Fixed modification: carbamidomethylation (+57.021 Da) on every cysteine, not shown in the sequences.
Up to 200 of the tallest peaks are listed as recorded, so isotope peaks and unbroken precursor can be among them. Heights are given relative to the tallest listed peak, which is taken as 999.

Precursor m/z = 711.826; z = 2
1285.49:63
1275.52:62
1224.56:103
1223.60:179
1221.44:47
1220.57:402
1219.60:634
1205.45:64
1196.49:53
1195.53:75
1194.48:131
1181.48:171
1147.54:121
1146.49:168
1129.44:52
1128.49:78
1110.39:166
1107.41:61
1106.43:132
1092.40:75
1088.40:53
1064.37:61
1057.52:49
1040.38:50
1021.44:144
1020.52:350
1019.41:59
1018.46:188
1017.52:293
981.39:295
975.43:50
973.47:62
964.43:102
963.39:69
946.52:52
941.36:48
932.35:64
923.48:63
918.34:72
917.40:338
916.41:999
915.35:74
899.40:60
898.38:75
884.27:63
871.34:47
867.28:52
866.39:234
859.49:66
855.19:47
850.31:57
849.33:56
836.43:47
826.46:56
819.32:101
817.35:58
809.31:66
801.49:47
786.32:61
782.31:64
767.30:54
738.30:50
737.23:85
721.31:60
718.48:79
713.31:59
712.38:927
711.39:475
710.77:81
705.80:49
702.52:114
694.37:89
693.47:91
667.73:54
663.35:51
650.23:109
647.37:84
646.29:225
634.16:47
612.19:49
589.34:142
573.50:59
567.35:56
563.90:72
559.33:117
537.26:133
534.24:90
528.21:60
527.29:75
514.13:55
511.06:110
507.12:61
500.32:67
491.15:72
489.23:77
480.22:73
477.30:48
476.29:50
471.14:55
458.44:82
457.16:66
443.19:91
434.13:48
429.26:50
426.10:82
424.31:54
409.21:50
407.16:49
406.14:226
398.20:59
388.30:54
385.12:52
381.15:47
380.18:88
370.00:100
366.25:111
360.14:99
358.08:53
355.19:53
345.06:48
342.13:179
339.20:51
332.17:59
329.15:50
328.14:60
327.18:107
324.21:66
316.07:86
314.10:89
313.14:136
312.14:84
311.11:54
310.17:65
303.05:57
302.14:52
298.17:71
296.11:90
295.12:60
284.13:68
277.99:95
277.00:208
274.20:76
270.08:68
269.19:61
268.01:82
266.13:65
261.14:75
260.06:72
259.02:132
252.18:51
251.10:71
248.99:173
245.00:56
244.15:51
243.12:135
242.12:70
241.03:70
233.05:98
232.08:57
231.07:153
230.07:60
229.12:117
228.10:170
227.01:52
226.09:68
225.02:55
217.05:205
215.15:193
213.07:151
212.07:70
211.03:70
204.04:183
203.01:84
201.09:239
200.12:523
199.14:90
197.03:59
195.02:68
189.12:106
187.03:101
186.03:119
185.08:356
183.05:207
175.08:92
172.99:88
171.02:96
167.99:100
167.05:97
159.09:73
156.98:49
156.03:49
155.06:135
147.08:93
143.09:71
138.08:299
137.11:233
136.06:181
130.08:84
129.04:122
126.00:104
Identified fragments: y1 +R(+10.01) (185.08) | y2 +Q (313.14) | y3 +L (426.10) | y4 +Y (589.34) | y6 +TE (819.32) | y7 +P (916.41) | y8 +T (1017.52) | y9 +E (1146.49) | y10 +E (1275.52) | b2 +M(+15.99)E (277.00) | b3 +E (406.14) | b4 +T (507.12) | b9 (1110.39) | y1-H2O (167.05) | y2-H2O (295.12) | y2-NH3 (296.11) | y3-NH3 (409.21) | y9-H2O (1128.49) | b2-H2O (259.02) | b4-H2O (489.23) | b9-H2O (1092.40) | a2 (248.99) | Y immonium (136.06) | b3 13C (407.16) | y7 13C (917.40) | y8 13C (1018.46) | y9 13C (1147.54)
Matches: {"M(+15.99)EETPTEYLQR(+10.01)": "near certain, 99%"}
Modifications: oxidation on M1 and a heavy SILAC label on R11
Elemental formula: C53[13C]6H93N11[15N]4O23S
Explained intensity: 21%
Bonds covered: 9 of 10
Protein match: ATP-binding cassette sub-family F member 1 (ABCF1, Q8NE71)
Location: 703-713

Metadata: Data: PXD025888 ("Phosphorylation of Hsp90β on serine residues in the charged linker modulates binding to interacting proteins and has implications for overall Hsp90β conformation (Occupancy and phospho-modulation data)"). The sample was taken from Homo sapiens. The peptides were measured on Orbitrap Fusion. Expect fragment mass errors of up to 0.5 m/z.